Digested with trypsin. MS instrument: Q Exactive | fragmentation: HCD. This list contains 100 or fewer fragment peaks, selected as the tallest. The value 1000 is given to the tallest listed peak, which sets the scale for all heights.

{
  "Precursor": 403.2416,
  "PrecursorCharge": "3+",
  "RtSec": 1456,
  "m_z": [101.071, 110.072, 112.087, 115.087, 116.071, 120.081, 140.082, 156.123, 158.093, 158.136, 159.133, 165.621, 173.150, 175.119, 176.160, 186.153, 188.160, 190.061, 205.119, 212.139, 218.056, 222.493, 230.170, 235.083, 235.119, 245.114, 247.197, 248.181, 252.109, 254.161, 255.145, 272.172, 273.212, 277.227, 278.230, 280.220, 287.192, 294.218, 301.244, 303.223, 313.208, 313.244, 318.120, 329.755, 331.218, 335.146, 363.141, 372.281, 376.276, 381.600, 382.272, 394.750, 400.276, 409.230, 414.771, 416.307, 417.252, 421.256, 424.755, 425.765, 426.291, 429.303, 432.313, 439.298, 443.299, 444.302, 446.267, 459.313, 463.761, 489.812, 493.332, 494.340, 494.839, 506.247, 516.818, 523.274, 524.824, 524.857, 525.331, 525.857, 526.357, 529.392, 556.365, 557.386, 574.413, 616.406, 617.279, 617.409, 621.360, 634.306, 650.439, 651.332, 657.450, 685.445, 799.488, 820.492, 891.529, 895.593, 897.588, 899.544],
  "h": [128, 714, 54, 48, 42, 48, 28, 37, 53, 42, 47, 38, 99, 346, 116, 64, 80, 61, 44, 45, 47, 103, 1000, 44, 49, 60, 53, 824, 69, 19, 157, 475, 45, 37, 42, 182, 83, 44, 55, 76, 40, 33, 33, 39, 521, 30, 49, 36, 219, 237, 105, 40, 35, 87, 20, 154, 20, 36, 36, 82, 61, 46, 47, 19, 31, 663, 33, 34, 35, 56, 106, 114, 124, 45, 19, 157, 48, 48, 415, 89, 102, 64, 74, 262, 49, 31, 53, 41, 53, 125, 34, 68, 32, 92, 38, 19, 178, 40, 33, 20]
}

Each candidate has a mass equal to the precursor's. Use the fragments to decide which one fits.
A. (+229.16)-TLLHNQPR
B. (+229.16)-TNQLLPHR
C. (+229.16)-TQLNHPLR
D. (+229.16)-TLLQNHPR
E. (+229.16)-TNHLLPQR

D: (+229.16)-TLLQNHPR. Matched b and y fragment ions: 6 for A, 5 for B, 2 for C, 11 for D and 2 for E.

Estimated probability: 99%
Ions assigned:
| m/z | ion |
|---|---|
| 101.071 | Q immonium |
| 110.072 | H immonium |
| 112.087 | R-NH3 immonium |
| 158.093 | y1-NH3 |
| 175.119 | y1 |
| 205.119 | y3^2+ |
| 230.170 | intact tag |
| 254.161 | y2-H2O |
| 255.145 | y2-NH3 |
| 272.172 | y2 |
| 303.223 | a1 |
| 331.218 | b1 |
| 409.230 | y3 |
| 416.307 | a2 |
| 426.291 | b2-H2O |
| 444.302 | b2 |
| 506.247 | y4-NH3 |
| 523.274 | y4 |
| 529.392 | a3 |
| 557.386 | b3 |
| 634.306 | y5-NH3 |
| 651.332 | y5 |
| 657.450 | a4 |
| 685.445 | b4 |
| 799.488 | b5 |